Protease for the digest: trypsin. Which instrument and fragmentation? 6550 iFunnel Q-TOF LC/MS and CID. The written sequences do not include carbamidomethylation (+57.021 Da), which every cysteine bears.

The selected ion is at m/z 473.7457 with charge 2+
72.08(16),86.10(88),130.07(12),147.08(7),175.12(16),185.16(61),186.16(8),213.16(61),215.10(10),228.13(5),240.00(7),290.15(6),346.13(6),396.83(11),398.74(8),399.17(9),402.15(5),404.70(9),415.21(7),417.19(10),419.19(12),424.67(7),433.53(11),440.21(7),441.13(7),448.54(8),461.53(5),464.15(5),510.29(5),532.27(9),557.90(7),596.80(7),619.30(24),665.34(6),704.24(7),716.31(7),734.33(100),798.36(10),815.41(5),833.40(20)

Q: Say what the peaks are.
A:
175.12: y1
290.15: y2
419.19: y3
532.27: y4
619.30: y5
734.33: y6
833.40: y7
213.16: b2
415.21: b4
402.15: y3-NH3
716.31: y6-H2O
510.29: b5-H2O
185.16: a2
215.10: int VD
72.08: V immonium
86.10: L/I immonium

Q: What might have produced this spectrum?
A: IVDSIEDR, probability 99%

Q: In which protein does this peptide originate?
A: ATP-dependent 6-phosphofructokinase (PFK, W9RMC9, Morus notabilis), residues 172 to 179.

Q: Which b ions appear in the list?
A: b2 and b4.

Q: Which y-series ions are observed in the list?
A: y1, y2, y3, y4, y5, y6 and y7.

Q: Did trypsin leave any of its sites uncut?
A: No missed cleavages.